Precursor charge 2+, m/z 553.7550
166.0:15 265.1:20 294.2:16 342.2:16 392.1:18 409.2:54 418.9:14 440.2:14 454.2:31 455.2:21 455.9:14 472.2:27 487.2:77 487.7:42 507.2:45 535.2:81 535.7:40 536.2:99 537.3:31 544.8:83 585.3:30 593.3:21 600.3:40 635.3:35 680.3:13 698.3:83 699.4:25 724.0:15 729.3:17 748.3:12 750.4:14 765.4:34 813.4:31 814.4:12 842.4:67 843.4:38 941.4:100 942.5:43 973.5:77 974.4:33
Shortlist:
* DGLSVQELMD, 0.99
Modifications: none
Chemical formula: C45H75N11O19S
Calculated mass: 1105.4961 Da
Error: -0.6 ppm
Backbone bonds with an ion: 5 of 9
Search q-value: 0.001
Precursor neutral mass: 1105.495 Da
Peptide ends: one end was not made by the enzyme
Order taken from the database: D1-V5
Assignments: 265.1 -> y2, 454.2 -> b5-H2O, 472.2 -> b5, 507.2 -> y4, 544.8 -> prec-H2O 2+, 600.3 -> b6, 635.3 -> y5, 729.3 -> b7, 842.4 -> b8, 843.4 -> b8 isotope, 973.5 -> b9, 974.4 -> b9 isotope

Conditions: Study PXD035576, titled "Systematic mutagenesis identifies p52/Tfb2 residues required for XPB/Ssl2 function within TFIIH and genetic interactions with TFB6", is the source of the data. The sample under study is from Saccharomyces cerevisiae. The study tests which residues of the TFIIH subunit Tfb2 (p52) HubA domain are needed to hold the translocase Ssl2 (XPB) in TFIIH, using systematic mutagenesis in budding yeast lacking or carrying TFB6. Sample details: material: Rad3-protein A immunoprecipitate (TFIIH) from whole-cell extract; medium: CSM minus leucine; extract: IgG pull-down, TEV elution, trypsin digest. Peptides were produced with trypsin as the protease. Run on Orbitrap Eclipse. Fragment m/z values are accurate only to about 0.5.